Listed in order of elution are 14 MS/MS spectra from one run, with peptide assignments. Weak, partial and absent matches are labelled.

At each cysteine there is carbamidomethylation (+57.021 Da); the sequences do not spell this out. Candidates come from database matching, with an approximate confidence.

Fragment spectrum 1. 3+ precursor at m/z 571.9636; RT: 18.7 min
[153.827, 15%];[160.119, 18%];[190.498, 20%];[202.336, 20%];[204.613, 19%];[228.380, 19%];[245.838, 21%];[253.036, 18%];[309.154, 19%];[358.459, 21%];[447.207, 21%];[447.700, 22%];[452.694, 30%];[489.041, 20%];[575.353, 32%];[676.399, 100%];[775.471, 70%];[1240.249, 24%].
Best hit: EKHN(+0.98)ESNVVTNSVKK (prob. 45%) or EKHNESN(+0.98)VVTNSVKK (prob. 15%)
Observed mass: 1712.869 Da
Ion assignments (top candidate): 575.35 = y5; 676.40 = y6; 775.47 = y7

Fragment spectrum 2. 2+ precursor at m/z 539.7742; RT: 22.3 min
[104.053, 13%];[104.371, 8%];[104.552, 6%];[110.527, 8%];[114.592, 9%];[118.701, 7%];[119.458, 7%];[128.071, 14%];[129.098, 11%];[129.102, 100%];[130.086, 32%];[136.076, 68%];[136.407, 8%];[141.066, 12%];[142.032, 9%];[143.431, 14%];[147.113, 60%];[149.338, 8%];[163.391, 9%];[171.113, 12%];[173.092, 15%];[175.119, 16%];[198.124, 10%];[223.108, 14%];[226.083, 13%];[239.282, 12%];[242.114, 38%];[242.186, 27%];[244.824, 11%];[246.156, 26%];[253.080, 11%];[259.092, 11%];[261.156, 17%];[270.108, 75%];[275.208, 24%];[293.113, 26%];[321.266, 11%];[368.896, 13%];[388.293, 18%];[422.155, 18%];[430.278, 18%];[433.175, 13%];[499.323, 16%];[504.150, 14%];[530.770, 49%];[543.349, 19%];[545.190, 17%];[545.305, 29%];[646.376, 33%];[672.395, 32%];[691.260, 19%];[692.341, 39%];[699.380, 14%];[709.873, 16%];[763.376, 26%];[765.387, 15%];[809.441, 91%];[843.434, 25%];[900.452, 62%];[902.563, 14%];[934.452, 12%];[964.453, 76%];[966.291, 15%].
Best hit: (+26.02)-ENYEELKK (prob. 90%)
Calculated monoisotopic mass: 1077.5342 Da; Protein's organism: Flavobacterium johnsoniae; Observed mass: 1077.534 Da
Ion assignments: 128.07 = a1; 129.10 = y1-H2O; 130.09 = y1-NH3; 136.08 = immonium Y; 147.11 = y1; 242.11 = a2; 253.08 = b2-NH3; 270.11 = b2; 275.21 = y2; 388.29 = y3; 422.16 = int. YEE; 433.18 = b3; 499.32 = y4-H2O; 530.77 = prec-H2O^2; 545.19 = b4-NH3; 646.38 = y5; 691.26 = b5; 809.44 = y6

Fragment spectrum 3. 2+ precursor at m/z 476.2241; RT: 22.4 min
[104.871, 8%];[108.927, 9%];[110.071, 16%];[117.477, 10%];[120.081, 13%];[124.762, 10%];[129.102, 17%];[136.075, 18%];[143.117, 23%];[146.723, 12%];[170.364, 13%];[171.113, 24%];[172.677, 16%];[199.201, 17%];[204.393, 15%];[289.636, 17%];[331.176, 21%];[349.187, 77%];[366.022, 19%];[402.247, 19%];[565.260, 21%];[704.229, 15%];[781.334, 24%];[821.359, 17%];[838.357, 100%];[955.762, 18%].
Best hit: IGTDTDW(+15.99)K (prob. 75%)
Observed mass: 950.434 Da
Ion assignments: 129.10 = y1-H2O; 143.12 = a2; 171.11 = b2; 331.18 = y2-H2O; 349.19 = y2; 565.26 = y4; 781.33 = y6; 838.36 = y7

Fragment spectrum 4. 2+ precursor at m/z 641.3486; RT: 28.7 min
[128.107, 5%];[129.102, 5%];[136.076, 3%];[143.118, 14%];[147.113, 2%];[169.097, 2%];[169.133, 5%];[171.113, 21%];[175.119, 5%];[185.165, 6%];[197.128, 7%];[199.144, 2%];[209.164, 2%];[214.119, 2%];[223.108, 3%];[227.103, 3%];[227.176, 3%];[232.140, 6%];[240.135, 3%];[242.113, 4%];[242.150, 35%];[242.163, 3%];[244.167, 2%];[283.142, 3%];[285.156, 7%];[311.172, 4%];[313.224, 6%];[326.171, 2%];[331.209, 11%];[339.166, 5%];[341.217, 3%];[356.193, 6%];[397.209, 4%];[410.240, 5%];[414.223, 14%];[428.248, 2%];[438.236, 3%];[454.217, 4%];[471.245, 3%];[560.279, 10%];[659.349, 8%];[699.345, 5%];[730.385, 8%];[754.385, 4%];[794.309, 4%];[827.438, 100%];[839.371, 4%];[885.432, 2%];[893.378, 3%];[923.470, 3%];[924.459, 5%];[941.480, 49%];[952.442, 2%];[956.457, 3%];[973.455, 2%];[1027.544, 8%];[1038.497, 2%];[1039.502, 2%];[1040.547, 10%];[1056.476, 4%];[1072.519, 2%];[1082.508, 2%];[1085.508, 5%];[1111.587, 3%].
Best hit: GLAVNPAVNDVGR (prob. 99%)
Calculated monoisotopic mass: 1280.6837 Da; Protein's organism: Flavobacterium johnsoniae; Observed mass: 1280.683 Da
Ion assignments: 143.12 = a2; 169.10 = int. PA; 171.11 = b2; 175.12 = y1; 214.12 = int. VN; 232.14 = y2; 242.15 = b3; 283.14 = int. NPA; 285.16 = int. AVN; 311.17 = int. VNP; 313.22 = a4; 331.21 = y3; 341.22 = b4; 414.22 = y8^2; 438.24 = b5-NH3; 471.25 = y9^2; 560.28 = y5; 659.35 = y6; 730.39 = y7; 827.44 = y8; 923.47 = y9-H2O; 924.46 = y9-NH3; 941.48 = y9; 1040.55 = y10; 1111.59 = y11

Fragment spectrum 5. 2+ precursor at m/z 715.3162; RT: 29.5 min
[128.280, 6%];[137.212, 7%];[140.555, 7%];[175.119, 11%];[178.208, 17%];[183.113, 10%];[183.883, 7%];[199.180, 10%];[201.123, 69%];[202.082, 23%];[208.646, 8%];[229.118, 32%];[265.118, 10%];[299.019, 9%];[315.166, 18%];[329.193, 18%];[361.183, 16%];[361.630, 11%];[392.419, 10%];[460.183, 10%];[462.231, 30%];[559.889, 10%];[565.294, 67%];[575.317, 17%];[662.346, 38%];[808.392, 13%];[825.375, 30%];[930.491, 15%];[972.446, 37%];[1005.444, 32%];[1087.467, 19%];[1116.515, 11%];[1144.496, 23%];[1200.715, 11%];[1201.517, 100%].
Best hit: VEGGDFM(+31.99)SITGER (prob. 90%)
Calculated monoisotopic mass: 1428.6191 Da; Protein's organism: Flavobacterium johnsoniae; Observed mass: 1428.618 Da
Ion assignments: 175.12 = y1; 201.12 = a2; 229.12 = b2; 361.18 = y3; 462.23 = y4; 575.32 = y5; 662.35 = y6; 825.38 = y7; 972.45 = y8; 1087.47 = y9; 1144.50 = y10; 1201.52 = y11

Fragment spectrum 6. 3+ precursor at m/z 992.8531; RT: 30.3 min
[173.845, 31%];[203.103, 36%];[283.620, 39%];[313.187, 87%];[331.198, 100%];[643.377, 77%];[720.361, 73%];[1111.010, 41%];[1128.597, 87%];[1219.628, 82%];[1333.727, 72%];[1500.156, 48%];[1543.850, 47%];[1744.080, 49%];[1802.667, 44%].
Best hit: KIEYADPGSTKENPIINIDYAPSKPSK as its M+1 isotope (prob. 60%)
Observed mass: 2975.537 Da (M+1 peak)
Ion assignments: 313.19 = y3-H2O; 331.20 = y3; 643.38 = y6; 720.36 = b6; 1128.60 = y21^2; 1219.63 = y11

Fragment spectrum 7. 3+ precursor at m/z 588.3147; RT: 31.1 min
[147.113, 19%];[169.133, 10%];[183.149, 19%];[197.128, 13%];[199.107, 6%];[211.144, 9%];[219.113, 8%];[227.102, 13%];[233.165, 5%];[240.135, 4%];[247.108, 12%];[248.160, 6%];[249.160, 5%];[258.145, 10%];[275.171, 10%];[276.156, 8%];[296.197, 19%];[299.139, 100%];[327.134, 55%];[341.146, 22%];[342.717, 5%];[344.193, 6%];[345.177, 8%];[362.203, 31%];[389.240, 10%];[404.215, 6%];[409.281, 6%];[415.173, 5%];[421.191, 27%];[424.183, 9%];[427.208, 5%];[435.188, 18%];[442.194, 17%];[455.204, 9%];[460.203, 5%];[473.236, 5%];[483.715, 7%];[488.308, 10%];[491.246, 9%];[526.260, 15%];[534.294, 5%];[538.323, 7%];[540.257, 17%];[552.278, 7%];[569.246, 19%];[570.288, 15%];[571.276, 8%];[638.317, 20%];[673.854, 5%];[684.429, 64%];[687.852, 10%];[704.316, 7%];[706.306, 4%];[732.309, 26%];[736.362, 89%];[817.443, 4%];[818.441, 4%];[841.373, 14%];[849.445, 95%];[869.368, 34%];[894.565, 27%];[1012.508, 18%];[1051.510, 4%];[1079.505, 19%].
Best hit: (+26.02)-YGAHNYHPLPVVLEK (prob. 85%)
Calculated monoisotopic mass: 1761.9202 Da; Protein's organism: Flavobacterium johnsoniae; Observed mass: 1761.922 Da
Ion assignments: 147.11 = y1; 219.11 = a2; 247.11 = b2; 258.15 = y2-H2O; 276.16 = y2; 296.20 = int. PVV; 342.72 = y6^2; 389.24 = y3; 409.28 = int. LPVV; 415.17 = int. HNY; 427.21 = a4; 435.19 = b7^2; 455.20 = b4; 483.72 = b8^2; 488.31 = y4; 538.32 = int. PVVLE; 540.26 = b9^2; 569.25 = b5; 638.32 = b11^2; 684.43 = y6; 687.85 = b12^2; 704.32 = a6; 732.31 = b6; 841.37 = a7; 869.37 = b7; 894.57 = y8; 1051.51 = a9; 1079.51 = b9

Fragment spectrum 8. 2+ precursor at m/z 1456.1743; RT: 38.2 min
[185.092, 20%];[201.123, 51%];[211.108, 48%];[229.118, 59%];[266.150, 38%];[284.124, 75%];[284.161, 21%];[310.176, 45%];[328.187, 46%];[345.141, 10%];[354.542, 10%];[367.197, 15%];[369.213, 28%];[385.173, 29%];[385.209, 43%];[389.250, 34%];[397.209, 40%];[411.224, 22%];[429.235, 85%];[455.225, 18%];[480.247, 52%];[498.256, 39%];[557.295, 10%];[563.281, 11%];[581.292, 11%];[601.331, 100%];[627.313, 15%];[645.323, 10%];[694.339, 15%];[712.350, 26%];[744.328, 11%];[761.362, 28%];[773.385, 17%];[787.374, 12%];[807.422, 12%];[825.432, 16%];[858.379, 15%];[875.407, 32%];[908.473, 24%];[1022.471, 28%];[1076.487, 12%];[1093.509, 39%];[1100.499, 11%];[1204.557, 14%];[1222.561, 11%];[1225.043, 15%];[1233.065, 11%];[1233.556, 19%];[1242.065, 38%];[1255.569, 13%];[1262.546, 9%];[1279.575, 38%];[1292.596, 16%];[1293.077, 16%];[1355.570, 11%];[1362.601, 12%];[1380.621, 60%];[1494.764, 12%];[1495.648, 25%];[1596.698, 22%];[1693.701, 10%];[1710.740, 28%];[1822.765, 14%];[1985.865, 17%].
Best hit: (+26.02)-TTVTPADLTFQNTDTGEAFNCPDNKK (prob. 85%)
Calculated monoisotopic mass: 2910.3342 Da; Protein's organism: Flavobacterium johnsoniae; Observed mass: 2910.334 Da
Ion assignments: 201.12 = a2; 211.11 = b2-H2O; 229.12 = b2; 284.12 = int. PAD; 310.18 = b3-H2O; 328.19 = b3; 369.21 = int. VTPA; 385.17 = int. TPAD; 389.25 = y3; 397.21 = int. PADL; 411.22 = b4-H2O; 429.24 = b4; 455.23 = int. PDNK; 498.26 = int. PADLT; 601.33 = y5; 645.32 = int. PADLTF; 694.34 = b7-H2O; 712.35 = b7; 744.33 = y6-NH3; 761.36 = y6; 807.42 = b8-H2O; 825.43 = b8; 858.38 = y7-NH3; 875.41 = y7; 908.47 = b9-H2O; 1022.47 = y8; 1076.49 = y9-NH3; 1093.51 = y9; 1100.50 = y19^2; 1222.56 = y10; 1233.07 = y22-H2O^2; 1233.56 = y22-NH3^2; 1242.07 = y22^2; 1262.55 = y11-NH3; 1279.58 = y11; 1292.60 = y23^2; 1362.60 = y12-H2O; 1380.62 = y12; 1495.65 = y13; 1596.70 = y14; 1693.70 = y15-NH3; 1710.74 = y15; 1985.87 = y17

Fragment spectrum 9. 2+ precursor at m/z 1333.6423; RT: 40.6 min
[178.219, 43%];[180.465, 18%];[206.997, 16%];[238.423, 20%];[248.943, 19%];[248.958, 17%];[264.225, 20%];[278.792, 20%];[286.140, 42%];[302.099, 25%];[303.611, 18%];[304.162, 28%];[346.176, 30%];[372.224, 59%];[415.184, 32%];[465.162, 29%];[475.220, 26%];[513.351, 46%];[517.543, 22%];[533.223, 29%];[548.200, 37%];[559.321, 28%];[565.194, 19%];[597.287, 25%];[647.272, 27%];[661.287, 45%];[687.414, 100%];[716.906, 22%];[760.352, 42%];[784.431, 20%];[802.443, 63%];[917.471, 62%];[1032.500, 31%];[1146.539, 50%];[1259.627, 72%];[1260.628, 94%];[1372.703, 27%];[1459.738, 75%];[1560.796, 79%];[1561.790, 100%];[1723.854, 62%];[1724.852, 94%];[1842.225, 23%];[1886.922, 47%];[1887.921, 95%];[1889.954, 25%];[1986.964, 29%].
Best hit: IGDEYTVYYTSILNDDDSSPLRK as its M+2 isotope (prob. 99%)
Calculated monoisotopic mass: 2663.2603 Da; Protein's organism: Flavobacterium johnsoniae; Observed mass: 2665.270 Da (M+2 peak)
Ion assignments: 286.14 = b3; 302.10 = int. GDE; 415.18 = b4; 465.16 = int. GDEY; 513.35 = y4; 661.29 = b6-H2O; 687.41 = y6; 760.35 = b7-H2O; 784.43 = y7-H2O; 802.44 = y7; 917.47 = y8; 1032.50 = y9; 1146.54 = y10; 1259.63 = y11; 1260.63 = y11 iso1; 1372.70 = y12; 1459.74 = y13; 1560.80 = y14; 1561.79 = y14 iso1; 1723.85 = y15; 1724.85 = y15 iso1; 1886.92 = y16; 1887.92 = y16 iso1

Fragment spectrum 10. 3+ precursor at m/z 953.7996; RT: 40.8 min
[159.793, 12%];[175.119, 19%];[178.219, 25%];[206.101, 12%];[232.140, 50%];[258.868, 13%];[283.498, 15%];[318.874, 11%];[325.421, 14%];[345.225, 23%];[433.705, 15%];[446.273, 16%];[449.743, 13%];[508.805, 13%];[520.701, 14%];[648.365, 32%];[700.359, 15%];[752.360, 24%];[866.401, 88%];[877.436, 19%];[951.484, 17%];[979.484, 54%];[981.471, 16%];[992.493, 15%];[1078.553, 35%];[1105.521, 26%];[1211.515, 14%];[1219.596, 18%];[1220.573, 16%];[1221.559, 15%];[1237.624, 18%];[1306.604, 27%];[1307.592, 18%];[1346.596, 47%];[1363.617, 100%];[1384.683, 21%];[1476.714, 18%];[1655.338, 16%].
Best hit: LHN(+0.98)GETVNIVTGFIGSNNNNDTTTLGR (prob. 95%)
Calculated monoisotopic mass: 2858.3795 Da; Protein's organism: Flavobacterium johnsoniae; Observed mass: 2858.377 Da
Ion assignments: 175.12 = y1; 232.14 = y2; 345.23 = y3; 433.71 = b8^2; 446.27 = y4; 648.37 = y6; 752.36 = b7; 866.40 = b8; 877.44 = y8; 951.48 = a9; 979.48 = b9; 1078.55 = b10; 1105.52 = y10; 1219.60 = b12-NH3; 1306.60 = y12; 1346.60 = y13-NH3; 1363.62 = y13; 1476.71 = y14

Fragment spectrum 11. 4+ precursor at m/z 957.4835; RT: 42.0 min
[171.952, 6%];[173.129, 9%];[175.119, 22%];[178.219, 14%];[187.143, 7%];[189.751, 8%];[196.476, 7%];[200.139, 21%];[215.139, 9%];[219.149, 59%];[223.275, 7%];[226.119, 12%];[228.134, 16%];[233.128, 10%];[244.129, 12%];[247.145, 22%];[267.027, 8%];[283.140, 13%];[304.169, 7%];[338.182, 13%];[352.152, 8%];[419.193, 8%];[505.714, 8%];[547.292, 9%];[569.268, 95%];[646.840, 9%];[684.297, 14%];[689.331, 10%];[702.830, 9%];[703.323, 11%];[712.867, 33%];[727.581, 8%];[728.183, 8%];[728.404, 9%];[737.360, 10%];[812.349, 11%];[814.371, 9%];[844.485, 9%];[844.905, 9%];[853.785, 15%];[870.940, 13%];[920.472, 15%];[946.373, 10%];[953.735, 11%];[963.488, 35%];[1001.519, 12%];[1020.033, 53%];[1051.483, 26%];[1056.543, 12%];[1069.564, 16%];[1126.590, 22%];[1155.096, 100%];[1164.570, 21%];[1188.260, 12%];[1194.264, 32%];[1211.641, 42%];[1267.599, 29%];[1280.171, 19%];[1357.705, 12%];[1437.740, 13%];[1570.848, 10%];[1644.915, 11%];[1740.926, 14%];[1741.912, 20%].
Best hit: FVGDKNYELSNHLGNVLSVVTDRPLFVQN(+0.98)GSSYR as its M+1 isotope (prob. 90%)
Calculated monoisotopic mass: 3824.9122 Da; Protein's organism: Flavobacterium johnsoniae; Observed mass: 3825.905 Da (M+1 peak)
Ion assignments: 175.12 = y1; 200.14 = int. VQ-CO; 219.15 = a2; 228.13 = int. VQ; 244.13 = int. DK; 247.15 = b2; 304.17 = b3; 338.18 = y2; 419.19 = b4; 547.29 = b5; 569.27 = y5; 684.30 = y6; 702.83 = b12^2; 712.87 = y12^2; 812.35 = y7; 844.91 = b15^2; 853.79 = y23^3; 920.47 = y33^4; 963.49 = y17^2; 1001.52 = y27^3; 1020.03 = y18^2; 1069.56 = y19^2; 1126.59 = y20^2; 1155.10 = y21^2; 1211.64 = y22^2; 1267.60 = b11; 1280.17 = y23^2

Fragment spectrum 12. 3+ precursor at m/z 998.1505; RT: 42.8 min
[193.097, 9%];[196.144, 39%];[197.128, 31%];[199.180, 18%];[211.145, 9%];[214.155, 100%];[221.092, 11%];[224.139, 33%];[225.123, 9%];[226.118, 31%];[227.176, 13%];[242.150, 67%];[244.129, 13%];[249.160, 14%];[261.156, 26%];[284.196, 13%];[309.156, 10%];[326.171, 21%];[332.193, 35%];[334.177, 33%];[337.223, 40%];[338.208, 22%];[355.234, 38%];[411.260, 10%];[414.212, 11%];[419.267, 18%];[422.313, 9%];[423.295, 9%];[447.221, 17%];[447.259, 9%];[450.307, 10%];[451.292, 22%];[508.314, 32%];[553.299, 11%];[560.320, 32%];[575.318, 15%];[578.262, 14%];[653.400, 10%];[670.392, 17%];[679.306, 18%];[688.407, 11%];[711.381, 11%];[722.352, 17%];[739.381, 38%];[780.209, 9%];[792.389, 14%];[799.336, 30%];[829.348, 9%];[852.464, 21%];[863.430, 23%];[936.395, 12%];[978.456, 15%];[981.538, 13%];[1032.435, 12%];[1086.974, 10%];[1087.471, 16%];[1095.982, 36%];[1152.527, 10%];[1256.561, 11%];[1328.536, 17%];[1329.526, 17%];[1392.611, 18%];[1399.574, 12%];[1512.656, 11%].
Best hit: QILIGYIPGATNGWDHNYDALTMDANK as its M+1 isotope (prob. 99%)
Calculated monoisotopic mass: 2990.4233 Da; Protein's organism: Flavobacterium johnsoniae; Observed mass: 2991.430 Da (M+1 peak)
Ion assignments: 193.10 = int. GY-CO; 199.18 = int. IL-CO; 211.15 = int. IP; 214.16 = a2; 221.09 = int. GY; 224.14 = b2-H2O; 225.12 = b2-NH3; 226.12 = int. PGA; 227.18 = int. IL; 242.15 = b2; 244.13 = y2-NH3; 261.16 = y2; 284.20 = int. LIG; 332.19 = y3; 334.18 = int. IGY; 337.22 = b3-H2O; 338.21 = b3-NH3; 355.23 = b3; 447.22 = y4; 447.26 = int. LIGY; 450.31 = b4-H2O; 451.29 = b4-NH3; 508.31 = b5-NH3; 578.26 = y5; 670.39 = b6-H2O; 679.31 = y6; 688.41 = b6; 792.39 = y7; 863.43 = y8; 978.46 = y9; 1086.97 = y20-H2O^2; 1087.47 = y20-NH3^2; 1095.98 = y20^2; 1152.53 = y21^2; 1392.61 = y12

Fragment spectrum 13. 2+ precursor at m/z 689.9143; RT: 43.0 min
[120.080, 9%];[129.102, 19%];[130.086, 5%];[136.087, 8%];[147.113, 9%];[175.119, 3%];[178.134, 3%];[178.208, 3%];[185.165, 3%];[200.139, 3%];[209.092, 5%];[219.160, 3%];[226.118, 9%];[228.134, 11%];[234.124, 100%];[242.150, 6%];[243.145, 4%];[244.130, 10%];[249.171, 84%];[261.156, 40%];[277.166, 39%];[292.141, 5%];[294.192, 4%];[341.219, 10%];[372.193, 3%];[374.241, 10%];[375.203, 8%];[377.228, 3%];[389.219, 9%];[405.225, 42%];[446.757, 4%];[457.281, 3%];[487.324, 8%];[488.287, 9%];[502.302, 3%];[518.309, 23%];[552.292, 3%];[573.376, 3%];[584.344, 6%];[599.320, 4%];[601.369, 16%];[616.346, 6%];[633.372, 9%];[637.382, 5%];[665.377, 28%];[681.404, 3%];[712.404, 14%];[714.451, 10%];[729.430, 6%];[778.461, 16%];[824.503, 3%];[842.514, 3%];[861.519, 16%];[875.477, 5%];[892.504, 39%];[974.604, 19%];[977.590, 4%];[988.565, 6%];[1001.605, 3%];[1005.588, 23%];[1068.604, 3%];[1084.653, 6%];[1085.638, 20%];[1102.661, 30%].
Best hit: (+26.02)-IHQLFINLINK (prob. 65%)
Observed mass: 1377.814 Da
Ion assignments: 120.08 = immonium F; 129.10 = y1-H2O; 130.09 = y1-NH3; 147.11 = y1; 200.14 = int. IN-CO; 228.13 = int. IN; 242.15 = int. QL; 243.15 = y2-H2O; 244.13 = y2-NH3; 249.17 = a2; 261.16 = y2; 277.17 = b2; 341.22 = int. INL; 374.24 = y3; 375.20 = int. FIN; 377.23 = a3; 389.22 = int. QLF; 405.23 = b3; 446.76 = b7^2; 487.32 = y4; 488.29 = int. LFIN; 502.30 = int. QLFI; 518.31 = b4; 584.34 = y5-NH3; 601.37 = y5; 637.38 = a5; 665.38 = b5; 681.40 = prec-NH3^2; 714.45 = y6; 778.46 = b6; 861.52 = y7; 875.48 = b7-NH3; 892.50 = b7; 974.60 = y8; 977.59 = a8; 988.57 = b8-NH3; 1005.59 = b8; 1085.64 = y9-NH3; 1102.66 = y9

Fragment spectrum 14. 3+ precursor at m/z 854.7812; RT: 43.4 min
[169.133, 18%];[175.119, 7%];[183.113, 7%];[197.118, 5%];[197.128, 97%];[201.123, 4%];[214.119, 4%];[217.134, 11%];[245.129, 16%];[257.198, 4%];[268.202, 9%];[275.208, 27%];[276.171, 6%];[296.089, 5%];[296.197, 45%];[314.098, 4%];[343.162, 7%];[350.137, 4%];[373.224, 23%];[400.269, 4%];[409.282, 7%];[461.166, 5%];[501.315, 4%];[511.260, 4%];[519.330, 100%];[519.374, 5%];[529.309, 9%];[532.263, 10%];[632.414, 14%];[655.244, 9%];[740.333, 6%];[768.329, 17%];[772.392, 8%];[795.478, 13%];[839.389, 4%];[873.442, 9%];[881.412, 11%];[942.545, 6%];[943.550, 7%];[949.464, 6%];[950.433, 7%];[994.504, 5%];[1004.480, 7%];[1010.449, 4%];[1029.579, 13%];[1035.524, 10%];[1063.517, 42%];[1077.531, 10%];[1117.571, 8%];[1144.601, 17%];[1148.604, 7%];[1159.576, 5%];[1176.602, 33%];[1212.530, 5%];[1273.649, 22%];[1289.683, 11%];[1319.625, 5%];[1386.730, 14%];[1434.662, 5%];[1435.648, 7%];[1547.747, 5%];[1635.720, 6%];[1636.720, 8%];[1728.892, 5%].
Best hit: (+26.02)-IGVISNSHDNIIEDSFYIPFKK (prob. 85%)
Calculated monoisotopic mass: 2561.3166 Da; Protein's organism: Flavobacterium johnsoniae; Observed mass: 2561.322 Da
Ion assignments: 169.13 = a2; 183.11 = int. IS-H2O; 197.13 = b2; 201.12 = int. IS; 217.13 = int. PF-CO; 245.13 = int. PF; 257.20 = y2-H2O; 268.20 = a3; 275.21 = y2; 276.17 = int. FK; 296.20 = b3; 343.16 = int. DNI; 350.14 = int. DSF; 373.22 = int. PFK; 409.28 = b4; 501.32 = y4-H2O; 519.33 = y4; 532.26 = b10^2; 632.41 = y5; 795.48 = y6; 942.55 = y7; 1029.58 = y8; 1035.52 = a10; 1063.52 = b10; 1077.53 = y18^2; 1144.60 = y9; 1148.60 = a11; 1159.58 = b11-NH3; 1176.60 = b11; 1273.65 = y10; 1289.68 = b12; 1386.73 = y11; 1728.89 = y14

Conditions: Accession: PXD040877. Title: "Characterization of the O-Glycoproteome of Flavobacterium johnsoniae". Material from Flavobacterium johnsoniae UW101 was analysed. Recorded for this sample: strain: UW101; extract: SDS-PAGE gel bands, trypsin digest. Peptides were generated by digestion with trypsin. Instrument: Orbitrap Fusion Lumos.